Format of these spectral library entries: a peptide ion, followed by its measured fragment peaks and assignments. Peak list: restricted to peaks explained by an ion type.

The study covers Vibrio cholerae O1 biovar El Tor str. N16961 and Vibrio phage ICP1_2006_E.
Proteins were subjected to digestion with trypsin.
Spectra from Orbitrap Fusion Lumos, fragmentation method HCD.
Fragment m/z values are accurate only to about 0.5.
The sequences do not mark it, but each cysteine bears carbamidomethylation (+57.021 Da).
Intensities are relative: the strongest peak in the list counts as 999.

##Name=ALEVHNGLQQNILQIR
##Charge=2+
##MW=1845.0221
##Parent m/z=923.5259
#Ion m/z	Abund	assignment
157.09	726	a2
175.07	338	y1
185.15	999	b2
314.17	440	b3
522.04	240	a5
529.21	263	y4
550.25	156	b5
642.35	169	y5
721.27	209	b7
756.39	291	y6
766.97	231	y13^2
1012.52	304	y8
1182.54	522	y10
1296.51	447	y11
1433.61	301	y12
Assignment confidence: firm, 99%